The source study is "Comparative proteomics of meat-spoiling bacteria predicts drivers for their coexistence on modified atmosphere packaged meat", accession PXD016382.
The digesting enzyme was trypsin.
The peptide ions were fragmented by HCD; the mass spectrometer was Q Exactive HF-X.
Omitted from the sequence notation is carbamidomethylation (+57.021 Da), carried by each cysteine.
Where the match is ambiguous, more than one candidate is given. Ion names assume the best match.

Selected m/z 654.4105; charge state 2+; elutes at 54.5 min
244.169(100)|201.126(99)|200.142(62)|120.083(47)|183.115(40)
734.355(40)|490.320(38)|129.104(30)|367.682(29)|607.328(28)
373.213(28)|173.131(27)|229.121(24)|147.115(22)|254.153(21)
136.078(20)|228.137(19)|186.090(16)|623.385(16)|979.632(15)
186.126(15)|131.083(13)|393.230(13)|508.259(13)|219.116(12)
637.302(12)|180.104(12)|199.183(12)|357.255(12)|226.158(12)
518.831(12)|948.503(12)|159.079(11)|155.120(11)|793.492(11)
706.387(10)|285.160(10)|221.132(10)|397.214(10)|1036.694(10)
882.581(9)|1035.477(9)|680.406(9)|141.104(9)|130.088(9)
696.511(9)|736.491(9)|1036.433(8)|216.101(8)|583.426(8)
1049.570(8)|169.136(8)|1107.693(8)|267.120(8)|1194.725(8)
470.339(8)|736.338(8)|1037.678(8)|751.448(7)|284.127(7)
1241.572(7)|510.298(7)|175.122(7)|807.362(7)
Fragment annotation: 129.104 (y1-H2O), 130.088 (y1-NH3), 147.115 (y1), 173.131 (a2), 183.115 (b2-H2O), 201.126 (b2), 216.101 (int SAG), 226.158 (y2-H2O), 244.169 (y2), 254.153 (b3-H2O), 284.127 (int PGE), 357.255 (y3), 397.214 (int PGEI), 470.339 (y4), 490.320 (y9²⁺), 510.298 (int PGEII), 518.831 (y10²⁺), 583.426 (y5), 623.385 (int PGEIIL), 696.511 (y6), 882.581 (y8), 979.632 (y9), 1107.693 (y11), 1194.725 (y12)
Rank 1: ISAGPGEIILIPK 99%
PTMs: none | Molecular formula: C61H106N14O17 | Calculated monoisotopic mass: 1306.7860 Da | Error: +15.6 ppm | Matched intensity: 47% | Bonds covered: 11 of 12 | Taxon: Carnobacterium maltaromaticum | Order taken from the database: G6-E7